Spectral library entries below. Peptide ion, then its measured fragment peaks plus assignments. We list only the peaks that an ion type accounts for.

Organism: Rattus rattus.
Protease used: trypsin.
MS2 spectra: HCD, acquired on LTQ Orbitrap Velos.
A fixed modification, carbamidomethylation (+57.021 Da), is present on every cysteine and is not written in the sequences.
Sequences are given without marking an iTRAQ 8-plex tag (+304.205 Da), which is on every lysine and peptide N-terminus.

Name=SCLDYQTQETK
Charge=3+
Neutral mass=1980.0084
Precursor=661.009
M/Z|INTENSITY|ion
943.4463|11|b5
915.4509|6|a5
792.4371|6|y4-NH3
780.3831|100|b4
681.4049|10|y3
665.3552|13|b3
637.3617|10|a3
552.3622|25|y2
552.2722|32|b2
534.2626|10|b2-H2O
524.2767|9|a2
451.3146|30|y1
392.2418|20|b1
389.1487|7|internal CLD
305.2091|7|whole tag
292.1293|6|internal YQ
230.1133|12|internal QT
212.1031|13|internal QT-H2O
136.0757|83|Imm-Y
101.0710|15|Imm-Q
$$$$
Chance of being right: 0.99

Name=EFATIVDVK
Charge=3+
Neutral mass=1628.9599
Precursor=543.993
M/Z|INTENSITY|ion
848.4811|8|b5-H2O
764.4797|7|y4
753.4050|33|b4
735.3948|81|b4-H2O
725.4105|8|a4
665.4100|20|y3
652.3581|55|b3
624.3627|10|a3
581.3203|62|b2
553.3263|19|a2
550.3827|24|y2
451.3146|56|y1
434.2521|100|b1
406.2573|6|a1
305.2099|8|whole tag
215.1041|7|internal VD
187.1078|17|internal VD-CO
$$$$
Chance of being right: 0.99

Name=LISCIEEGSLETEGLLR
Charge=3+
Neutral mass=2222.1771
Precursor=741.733
M/Z|INTENSITY|ion
1074.5797|12|y10
1020.5674|7|b6
930.5248|8|y8
891.5239|9|b5
817.4415|23|y7
799.4308|8|y7-H2O
778.4402|25|b4
760.4299|10|b4-H2O
750.4451|11|a4
688.3962|25|y6
618.4094|14|b3
600.3994|20|b3-H2O
587.3513|12|y5
531.3773|44|b2
503.3831|7|a2
458.3085|32|y4
418.2938|100|b1
390.2984|10|a1
305.2097|11|whole tag
288.2031|9|y2
288.1188|8|internal TEG
271.1768|10|y2-NH3
259.0921|6|internal EE
248.0697|7|internal SC
243.1339|9|internal IE
241.0819|10|internal EE-H2O
231.0976|7|internal ET
213.0870|7|internal ET-H2O
187.0713|6|internal EG
175.1190|34|y1
158.0923|5|y1-NH3
133.0431|14|Imm-C(cam)
102.0550|17|Imm-E
$$$$
Chance of being right: 0.99

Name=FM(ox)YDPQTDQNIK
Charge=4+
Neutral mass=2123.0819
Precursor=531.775
M/Z|INTENSITY|ion
877.4058|48|b4
813.4057|28|b4-CH4SO
762.3763|7|b3
678.4377|9|y3
624.3472|15|y8^2+
599.3137|39|b2
564.4016|15|y2
535.3159|13|b2-CH4SO
452.2787|87|b1
451.3158|100|y1
442.1954|13|internal DPQT
426.1352|9|internal M(ox)YD
424.2827|10|a1
327.1670|10|internal PQT
305.2098|16|whole tag
279.0980|13|internal YD
226.1187|34|internal PQ
198.1246|10|internal PQ-CO
136.0759|35|Imm-Y
101.0711|7|Imm-Q
$$$$
Chance of being right: 0.99

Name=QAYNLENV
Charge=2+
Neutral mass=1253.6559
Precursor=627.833
M/Z|INTENSITY|ion
1023.5385|9|b6
894.4957|18|b5
866.5022|7|a5
781.4108|94|b4
753.4172|8|a4
667.3688|34|b3
639.3735|14|a3
504.3052|77|b2
476.3099|12|a2
433.2682|100|b1
405.2733|9|a1
349.1507|7|internal AYN
305.2099|8|whole tag
278.1135|13|internal YN
243.1341|7|internal LE
232.1290|22|y2
228.1344|6|internal NL
215.1027|27|y2-NH3
200.1394|7|internal NL-CO
136.0757|35|Imm-Y
102.0550|10|Imm-E
$$$$
Chance of being right: 0.99